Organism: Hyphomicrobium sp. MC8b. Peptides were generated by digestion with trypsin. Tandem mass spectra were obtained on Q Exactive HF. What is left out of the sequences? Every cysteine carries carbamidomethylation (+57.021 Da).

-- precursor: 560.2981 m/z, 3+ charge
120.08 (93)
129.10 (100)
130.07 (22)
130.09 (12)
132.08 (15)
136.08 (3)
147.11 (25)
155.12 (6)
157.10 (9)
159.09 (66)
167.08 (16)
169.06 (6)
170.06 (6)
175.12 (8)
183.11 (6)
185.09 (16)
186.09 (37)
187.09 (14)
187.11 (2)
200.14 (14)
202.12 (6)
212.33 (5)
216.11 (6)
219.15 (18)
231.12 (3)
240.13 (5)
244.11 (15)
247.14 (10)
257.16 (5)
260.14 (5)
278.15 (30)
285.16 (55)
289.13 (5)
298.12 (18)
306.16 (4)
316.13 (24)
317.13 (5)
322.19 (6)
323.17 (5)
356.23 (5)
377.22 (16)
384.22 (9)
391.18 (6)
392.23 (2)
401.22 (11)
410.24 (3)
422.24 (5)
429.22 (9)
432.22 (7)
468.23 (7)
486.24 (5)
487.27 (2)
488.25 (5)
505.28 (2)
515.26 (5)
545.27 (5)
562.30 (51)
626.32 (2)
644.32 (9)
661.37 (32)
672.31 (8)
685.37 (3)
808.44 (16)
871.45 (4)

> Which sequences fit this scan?
AKPSMLGWFVGQVMK
Assignment confidence: almost certain, 99%
Could also be: none found

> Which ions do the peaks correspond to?
immonium F (120.08); y1-H2O (129.10); y1-NH3 (130.09); y1 (147.11); internal VG (157.10); immonium W (159.09); internal PS-H2O (167.08); b2-NH3 (183.11); internal PS (185.09); internal GQ (186.09); b2 (200.14); internal GW-CO (216.11); internal FV-CO (219.15); internal VM (231.12); internal GW (244.11); internal FV (247.14); y2-H2O (260.14); y2 (278.15); internal VGQ (285.16); internal PSM-H2O (298.12); internal PSM (316.13); a4 (356.23); y3 (377.22); b4 (384.22); internal GWF (391.18); internal PSML (429.22); internal FVGQ (432.22); internal PSMLG (486.24); y4-H2O (487.27); y4-NH3 (488.25); y4 (505.28); b5 (515.26); y5-NH3 (545.27); y5 (562.30); y6 (661.37); internal PSMLGW (672.31); b7 (685.37); y7 (808.44); b8 (871.45)

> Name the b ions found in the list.
b2, b4, b5, b7 and b8.

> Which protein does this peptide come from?
Aspartyl/glutamyl-tRNA(Asn/Gln) amidotransferase subunit B (gatB, A0A1I7N123, Hyphomicrobium facile), residues 458 to 472 (other genes whose proteins hold it: 1).

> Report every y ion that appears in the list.
y1, y2, y3, y4, y5, y6 and y7.